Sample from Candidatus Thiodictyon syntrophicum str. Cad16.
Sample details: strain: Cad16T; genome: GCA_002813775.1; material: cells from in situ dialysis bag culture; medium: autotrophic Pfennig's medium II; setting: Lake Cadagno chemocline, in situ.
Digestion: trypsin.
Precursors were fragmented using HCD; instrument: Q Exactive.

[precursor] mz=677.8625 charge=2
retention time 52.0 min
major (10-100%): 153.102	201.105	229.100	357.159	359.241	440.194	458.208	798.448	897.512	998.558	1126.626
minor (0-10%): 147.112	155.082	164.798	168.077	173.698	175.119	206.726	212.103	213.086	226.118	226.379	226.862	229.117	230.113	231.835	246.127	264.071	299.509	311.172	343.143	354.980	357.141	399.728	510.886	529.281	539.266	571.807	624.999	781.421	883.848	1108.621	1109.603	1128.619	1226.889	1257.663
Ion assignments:
175.119	y1+
201.105	a2+
212.103	internal-QT-H2O
226.118	internal-PQ
229.100	b2+
229.117	internal-DL
230.113	internal-QT
357.159	b3+
359.241	y3+
399.728	y7++
440.194	b4-H2O+
458.208	b4+
539.266	b5-H2O+
781.421	y7-NH3+
798.448	y7+
897.512	y8+
998.558	y9+
1108.621	y10-H2O+
1109.603	y10-NH3+
1126.626	y10+
1257.663	y11+
Peptide call: PMQTVPQVDLAR - almost certain, 99%
Modifications: none | Calculated monoisotopic mass: 1353.7075 Da | Explained intensity: 82% | Backbone bonds with an ion: 7 of 11 | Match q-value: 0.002 | Protein: Outer membrane lipoprotein Blc (THSYN_24140, A0A2K8UDS6) | Location: 26-37 | Species: Candidatus Thiodictyon | Measured neutral mass: 1353.710 Da | Order not fixed by the main ion series: P6-D9, L10-A11